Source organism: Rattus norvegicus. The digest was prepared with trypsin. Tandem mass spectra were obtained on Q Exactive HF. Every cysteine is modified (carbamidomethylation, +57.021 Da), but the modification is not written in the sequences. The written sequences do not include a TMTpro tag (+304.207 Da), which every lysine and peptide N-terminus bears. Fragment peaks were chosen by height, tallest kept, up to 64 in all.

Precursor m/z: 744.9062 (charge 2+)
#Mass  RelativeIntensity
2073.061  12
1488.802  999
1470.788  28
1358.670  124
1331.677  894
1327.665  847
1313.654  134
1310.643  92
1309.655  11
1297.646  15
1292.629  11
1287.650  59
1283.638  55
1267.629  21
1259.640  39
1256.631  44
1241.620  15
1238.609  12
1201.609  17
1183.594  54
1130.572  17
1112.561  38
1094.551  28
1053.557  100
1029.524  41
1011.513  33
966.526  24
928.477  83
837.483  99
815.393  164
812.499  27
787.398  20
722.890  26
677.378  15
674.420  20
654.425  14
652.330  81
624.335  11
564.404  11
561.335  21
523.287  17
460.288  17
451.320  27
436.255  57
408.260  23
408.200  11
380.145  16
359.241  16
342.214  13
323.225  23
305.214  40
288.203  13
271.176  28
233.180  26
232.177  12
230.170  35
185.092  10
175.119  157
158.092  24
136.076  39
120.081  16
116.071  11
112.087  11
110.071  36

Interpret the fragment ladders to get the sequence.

The precursor has m/z 744.9062 and charge 2+, which gives a neutral mass of 1487.798 Da.

y ladder, read from the C-terminal end, beginning with water plus a proton (19.018):
y1 175.119: +156.101 = R
y2 288.203: +113.084 = L/I
y3 359.241: +71.038 = A
y4 460.288: +101.047 = T
y5 561.335: +101.047 = T
y6 674.420: +113.085 = L/I
y7 837.483: +163.063 = Y
y8 966.526: +129.043 = E
y9 1053.557: +87.031 = S
From the last y ion up to MH+: 435.25 = M with the terminal +304.21

b series (read from the N-terminus; start 1.007, a proton):
b1 436.255: +435.248 = M with the terminal +304.21
b2 523.287: +87.032 = S
b3 652.330: +129.043 = E
b4 815.393: +163.063 = Y
b5 928.477: +113.084 = L/I
b6 1029.524: +101.047 = T
b7 1130.572: +101.048 = T
b8 1201.609: +71.037 = A
How far from the last b ion to MH+ minus water? 269.19 = maybe L/I + R; order not shown

We match the spectrum to MSEYITTALR, calculated mass 1487.798 Da. These steps cannot tell L from I.

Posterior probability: 99%
Peaks accounted for: {"112.087": "R-NH3 immonium", "136.076": "Y immonium", "158.092": "y1-NH3", "175.119": "y1", "271.176": "y2-NH3", "288.203": "y2", "305.214": "whole tag", "342.214": "y3-NH3", "359.241": "y3", "380.145": "SEY internal", "408.260": "a1", "436.255": "b1", "460.288": "y4", "523.287": "b2", "561.335": "y5", "624.335": "a3", "652.330": "b3", "674.420": "y6", "787.398": "a4", "815.393": "b4", "837.483": "y7", "928.477": "b5", "966.526": "y8", "1011.513": "b6-H2O", "1029.524": "b6", "1053.557": "y9", "1112.561": "b7-H2O", "1130.572": "b7", "1183.594": "b8-H2O", "1201.609": "b8", "1488.802": "prec"}